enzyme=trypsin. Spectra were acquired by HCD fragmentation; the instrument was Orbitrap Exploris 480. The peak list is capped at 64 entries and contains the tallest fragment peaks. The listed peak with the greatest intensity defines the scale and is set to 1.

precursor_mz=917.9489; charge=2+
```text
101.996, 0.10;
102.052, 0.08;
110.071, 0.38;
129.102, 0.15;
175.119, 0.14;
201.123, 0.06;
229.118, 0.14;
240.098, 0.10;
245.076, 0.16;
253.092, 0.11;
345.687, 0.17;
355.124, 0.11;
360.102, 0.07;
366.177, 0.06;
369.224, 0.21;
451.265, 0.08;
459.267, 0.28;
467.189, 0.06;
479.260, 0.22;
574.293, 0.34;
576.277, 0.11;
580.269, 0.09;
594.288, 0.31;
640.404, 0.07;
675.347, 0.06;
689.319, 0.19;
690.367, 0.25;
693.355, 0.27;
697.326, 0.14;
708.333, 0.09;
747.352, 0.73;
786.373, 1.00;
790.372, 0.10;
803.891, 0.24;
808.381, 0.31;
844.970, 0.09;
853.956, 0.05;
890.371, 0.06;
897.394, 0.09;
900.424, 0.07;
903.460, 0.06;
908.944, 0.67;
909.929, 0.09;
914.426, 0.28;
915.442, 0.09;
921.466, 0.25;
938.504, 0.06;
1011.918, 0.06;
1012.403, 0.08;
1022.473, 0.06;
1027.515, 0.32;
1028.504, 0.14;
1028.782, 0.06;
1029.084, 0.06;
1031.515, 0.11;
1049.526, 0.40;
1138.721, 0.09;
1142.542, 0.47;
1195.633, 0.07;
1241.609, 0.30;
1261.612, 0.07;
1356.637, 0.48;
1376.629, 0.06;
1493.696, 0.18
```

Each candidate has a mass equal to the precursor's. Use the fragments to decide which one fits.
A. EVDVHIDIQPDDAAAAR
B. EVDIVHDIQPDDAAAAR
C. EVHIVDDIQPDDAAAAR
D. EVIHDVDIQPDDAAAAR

D, namely EVIHDVDIQPDDAAAAR. Counting the matched b and y ions gives 17 for A, 16 for B, 19 for C and 22 for D.

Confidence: 0.99
Ions assigned:
- 110.071: Imm-H
- 175.119: y1
- 201.123: a2
- 229.118: b2
- 253.092: internal HD
- 366.177: internal IHD
- 451.265: a4
- 459.267: y5
- 467.189: internal HDVD
- 479.260: b4
- 574.293: y6
- 576.277: b5-H2O
- 594.288: b5
- 675.347: b6-H2O
- 689.319: y7
- 693.355: b6
- 747.352: y14(2+)
- 786.373: y8
- 790.372: b7-H2O
- 803.891: y15(2+)
- 808.381: b7
- 903.460: b8-H2O
- 908.944: parent-H2O(2+)
- 914.426: y9
- 921.466: b8
- 1027.515: y10
- 1031.515: b9-H2O
- 1049.526: b9
- 1142.542: y11
- 1241.609: y12
- 1261.612: b11
- 1356.637: y13
- 1376.629: b12
- 1493.696: y14